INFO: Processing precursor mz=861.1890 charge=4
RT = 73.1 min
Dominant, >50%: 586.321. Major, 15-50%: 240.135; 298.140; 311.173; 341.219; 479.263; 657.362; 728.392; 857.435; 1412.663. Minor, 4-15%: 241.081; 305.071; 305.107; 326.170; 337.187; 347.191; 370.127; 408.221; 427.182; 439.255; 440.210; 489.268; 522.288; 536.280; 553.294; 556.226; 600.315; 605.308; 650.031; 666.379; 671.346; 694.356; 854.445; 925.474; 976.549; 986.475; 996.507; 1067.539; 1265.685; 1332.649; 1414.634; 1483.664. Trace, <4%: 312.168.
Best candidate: LNIPDLPVGGFAAAASGPAPAAAPAEEEEAAPAAAEK
Assignment confidence: 90%
Formula: C152H237N39O52
Theoretical neutral mass: 3440.7100 Da
Mass error: +4.9 ppm
Matched intensity: 82%
Bonds covered: 14 of 36
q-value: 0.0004
Source protein: Uncharacterized protein (SMACR_08889, A0A8S9A0H7)
Protein positions: 217-253
Taxon: Sordaria macrospora
Peak labels: 240.135: int(APA); 298.140: int(PAE); 311.173: int(PVGG); 326.170: int(IPD); 337.187: int(PAPA); 341.219: b3; 347.191: y3; 408.221: int(PAPAA); 427.182: int(PAEE); 439.255: int(IPDL); 440.210: int(NIPD); 479.263: int(PAPAAA); 489.268: y5; 522.288: int(PDLPV); 536.280: b5-NH3; 553.294: b5; 556.226: int(PAEEE); 586.321: y6; 657.362: y7; 666.379: b6; 728.392: y8; 857.435: y9; 976.549: b10; 986.475: y10; 1265.685: b13; 1412.663: y14; 1483.664: y15

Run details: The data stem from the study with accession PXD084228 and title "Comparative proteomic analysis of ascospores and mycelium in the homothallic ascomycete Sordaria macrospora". The sample was taken from Sordaria macrospora. The sample: genotype: wild type; medium: SWG medium. Digestion of the proteins employed trypsin. MS instrument: Q Exactive HF | fragmentation: HCD.